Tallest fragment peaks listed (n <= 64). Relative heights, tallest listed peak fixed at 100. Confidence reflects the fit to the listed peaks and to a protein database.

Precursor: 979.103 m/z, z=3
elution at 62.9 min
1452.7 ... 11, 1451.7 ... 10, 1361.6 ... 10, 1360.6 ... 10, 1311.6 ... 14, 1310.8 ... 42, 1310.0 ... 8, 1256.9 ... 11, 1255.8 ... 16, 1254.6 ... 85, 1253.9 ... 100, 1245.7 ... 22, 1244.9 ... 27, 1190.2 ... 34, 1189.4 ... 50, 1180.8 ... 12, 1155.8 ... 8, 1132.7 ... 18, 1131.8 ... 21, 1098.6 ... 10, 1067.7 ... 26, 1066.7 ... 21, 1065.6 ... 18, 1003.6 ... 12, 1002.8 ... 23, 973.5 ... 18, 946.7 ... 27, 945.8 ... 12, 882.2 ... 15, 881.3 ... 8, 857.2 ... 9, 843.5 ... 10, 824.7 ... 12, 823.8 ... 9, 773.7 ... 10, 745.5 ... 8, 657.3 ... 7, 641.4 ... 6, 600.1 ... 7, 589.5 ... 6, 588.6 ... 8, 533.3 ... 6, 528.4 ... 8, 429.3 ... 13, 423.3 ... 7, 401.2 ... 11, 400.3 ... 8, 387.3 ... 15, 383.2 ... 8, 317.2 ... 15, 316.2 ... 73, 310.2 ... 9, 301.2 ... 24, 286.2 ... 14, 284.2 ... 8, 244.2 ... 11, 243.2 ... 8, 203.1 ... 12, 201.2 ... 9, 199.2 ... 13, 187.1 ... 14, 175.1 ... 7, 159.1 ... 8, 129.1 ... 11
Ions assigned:
m/z 244.2: y2
m/z 301.2: y3
m/z 400.3: y4
m/z 528.4: y5
m/z 657.3: y6
m/z 843.5: y7
m/z 1360.6: y12
m/z 773.7: y14++
m/z 823.8: y15++
m/z 881.3: y16++
m/z 945.8: y17++
m/z 1002.8: y18++
m/z 1131.8: y20++
m/z 1189.4: y21++
m/z 1253.9: y22++
m/z 1310.0: y23++
m/z 203.1: b2
m/z 316.2: b3
m/z 429.3: b4
m/z 129.1: y1-H2O
m/z 284.2: y3-NH3
m/z 383.2: y4-NH3
m/z 175.1: a2
m/z 401.2: a4
m/z 1361.6: a12
m/z 159.1: imm W
Best match: SDLIEDEELEDTGKGSEDEWEQVGPK at M+1
Confidence: tentative
Measured neutral mass: 2934.287 Da (M+1 peak)

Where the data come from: The sample was prepared from Mus musculus. Conditions of this sample: strain: TX1072 female embryonic stem cell line or derived clone; material: embryonic stem cell nuclear extract; extract: anti-FLAG immunoprecipitation, on-bead digest. The proteins were cleaved with trypsin. Instrument: Orbitrap Fusion (fragmentation by HCD). Fragment masses are of low resolution, good to about 0.5 m/z.